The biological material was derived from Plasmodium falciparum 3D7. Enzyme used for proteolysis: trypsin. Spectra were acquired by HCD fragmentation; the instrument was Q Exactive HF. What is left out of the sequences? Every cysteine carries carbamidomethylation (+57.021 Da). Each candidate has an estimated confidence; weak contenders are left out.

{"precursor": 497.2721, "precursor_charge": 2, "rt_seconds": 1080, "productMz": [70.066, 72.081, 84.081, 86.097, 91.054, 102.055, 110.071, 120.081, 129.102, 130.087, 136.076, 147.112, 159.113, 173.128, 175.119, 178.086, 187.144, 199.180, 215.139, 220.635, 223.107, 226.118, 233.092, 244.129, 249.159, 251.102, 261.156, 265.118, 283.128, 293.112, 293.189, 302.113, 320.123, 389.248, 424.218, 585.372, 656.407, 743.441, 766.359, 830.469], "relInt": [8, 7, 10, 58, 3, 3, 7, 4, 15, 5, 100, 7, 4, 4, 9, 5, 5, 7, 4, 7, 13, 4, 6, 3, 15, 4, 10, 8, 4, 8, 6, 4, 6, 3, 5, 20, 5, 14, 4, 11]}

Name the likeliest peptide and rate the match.
YSSAPVTIR
P(correct): 99%
Runners-up: none found

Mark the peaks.
imm. Y (136.076), imm. L/I (86.097), y5 (585.372), y7 (743.441), a2 (223.107), y8 (830.469), y1 (175.119), imm. P (70.066), imm. V (72.081), b3-H2O (320.123), y5(2+) (293.189), b2-H2O (233.092), int TI-CO (187.144), y6 (656.407), b2 (251.102), int TI (215.139), y3 (389.248)

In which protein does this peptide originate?
Exosome complex component RRP45, putative (PF3D7_1364500, Q8ID62), residues 285 to 293.

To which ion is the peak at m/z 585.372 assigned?
The peak at m/z 585.372 is assigned to y5, which represents the last 5 residues (PVTIR), charge 1+.